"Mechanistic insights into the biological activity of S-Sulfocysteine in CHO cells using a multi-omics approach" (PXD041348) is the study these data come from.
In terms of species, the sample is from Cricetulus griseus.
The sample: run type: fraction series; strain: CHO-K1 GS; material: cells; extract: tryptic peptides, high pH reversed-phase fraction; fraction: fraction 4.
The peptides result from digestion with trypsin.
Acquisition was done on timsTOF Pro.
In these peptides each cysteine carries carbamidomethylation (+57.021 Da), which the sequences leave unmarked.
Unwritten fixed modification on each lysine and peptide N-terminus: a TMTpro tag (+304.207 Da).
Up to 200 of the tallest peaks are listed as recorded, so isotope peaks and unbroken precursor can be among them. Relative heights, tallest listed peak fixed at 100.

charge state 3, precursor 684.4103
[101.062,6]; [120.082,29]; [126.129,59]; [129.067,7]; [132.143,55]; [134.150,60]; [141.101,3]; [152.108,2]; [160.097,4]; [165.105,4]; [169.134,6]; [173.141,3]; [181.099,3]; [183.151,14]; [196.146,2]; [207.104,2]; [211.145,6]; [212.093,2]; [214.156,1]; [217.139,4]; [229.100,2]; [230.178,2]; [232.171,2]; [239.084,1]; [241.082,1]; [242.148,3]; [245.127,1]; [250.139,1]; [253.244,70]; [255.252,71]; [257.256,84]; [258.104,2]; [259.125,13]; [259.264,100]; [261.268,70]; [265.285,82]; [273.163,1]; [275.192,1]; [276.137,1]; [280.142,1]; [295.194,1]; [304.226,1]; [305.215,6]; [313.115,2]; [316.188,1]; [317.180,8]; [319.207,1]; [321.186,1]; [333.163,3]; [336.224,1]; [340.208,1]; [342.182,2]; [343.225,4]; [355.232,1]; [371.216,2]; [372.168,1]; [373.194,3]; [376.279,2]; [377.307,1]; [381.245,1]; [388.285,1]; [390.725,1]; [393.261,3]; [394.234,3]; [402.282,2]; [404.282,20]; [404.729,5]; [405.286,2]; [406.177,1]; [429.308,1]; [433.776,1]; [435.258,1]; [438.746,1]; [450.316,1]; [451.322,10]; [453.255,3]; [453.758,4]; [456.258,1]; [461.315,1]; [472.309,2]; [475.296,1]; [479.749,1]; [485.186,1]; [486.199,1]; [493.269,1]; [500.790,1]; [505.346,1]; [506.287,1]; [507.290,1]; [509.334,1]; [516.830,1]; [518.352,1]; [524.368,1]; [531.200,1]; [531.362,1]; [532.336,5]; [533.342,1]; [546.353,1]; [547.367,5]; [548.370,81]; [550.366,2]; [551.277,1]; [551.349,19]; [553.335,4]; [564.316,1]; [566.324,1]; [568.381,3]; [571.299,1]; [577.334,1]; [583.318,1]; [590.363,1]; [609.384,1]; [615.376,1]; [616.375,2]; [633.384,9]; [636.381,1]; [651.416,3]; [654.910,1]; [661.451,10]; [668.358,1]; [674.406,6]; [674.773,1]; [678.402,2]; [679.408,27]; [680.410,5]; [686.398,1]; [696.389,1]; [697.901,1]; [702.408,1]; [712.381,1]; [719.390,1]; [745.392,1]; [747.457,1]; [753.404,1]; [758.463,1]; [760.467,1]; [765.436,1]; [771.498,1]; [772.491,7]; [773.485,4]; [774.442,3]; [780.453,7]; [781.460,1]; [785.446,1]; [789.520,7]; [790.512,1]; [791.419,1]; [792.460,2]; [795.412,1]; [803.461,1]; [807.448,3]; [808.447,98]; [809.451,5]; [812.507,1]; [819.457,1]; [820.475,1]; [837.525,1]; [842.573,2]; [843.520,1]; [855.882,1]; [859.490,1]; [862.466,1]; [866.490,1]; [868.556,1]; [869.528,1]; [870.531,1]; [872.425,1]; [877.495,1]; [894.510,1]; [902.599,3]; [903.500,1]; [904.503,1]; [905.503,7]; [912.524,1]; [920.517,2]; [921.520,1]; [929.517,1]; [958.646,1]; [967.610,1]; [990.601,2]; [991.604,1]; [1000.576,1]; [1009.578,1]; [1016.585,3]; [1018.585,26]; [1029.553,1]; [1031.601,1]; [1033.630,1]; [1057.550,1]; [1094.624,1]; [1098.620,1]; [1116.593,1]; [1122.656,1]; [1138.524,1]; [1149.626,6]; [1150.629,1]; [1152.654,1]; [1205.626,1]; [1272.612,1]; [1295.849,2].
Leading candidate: VFQEPLMLQLPK
Probability: 99%
Lower-ranked matches: none found
Monoisotopic mass: 2050.2146 Da | Precursor error: -2.7 ppm | Explained intensity: 42% | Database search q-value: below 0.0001 | Protein: Cathepsin L (LOC100768693, G3INC5) | Protein's organism: Cricetulus griseus | Neutral mass: 2050.209 Da | Stretches of unproven order: none
Peaks accounted for: 808.447 (b4), 548.370 (y2), 134.150 (tag reporter), 126.129 (tag reporter), 132.143 (tag reporter), 120.082 (imm F), 679.408 (b3), 1018.585 (b6), 404.282 (b1), 551.349 (b2), 661.451 (y3), 451.322 (y1), 789.520 (y4), 780.453 (a4), 772.491 (y4-NH3), 905.503 (b5), 1149.626 (b7), 305.215 (tag ion), 680.410 (b3+i), 809.451 (b4+i), 651.416 (a3), 902.599 (y5), 342.182 (PLM internal), 678.402 (precursor-H2O³⁺), 405.286 (b1+i), 1000.576 (b6-H2O), 1150.629 (b7+i), 781.460 (a4+i), 355.232 (LQL internal), 771.498 (y4-H2O), 791.419 (b4-NH3), 1033.630 (y6)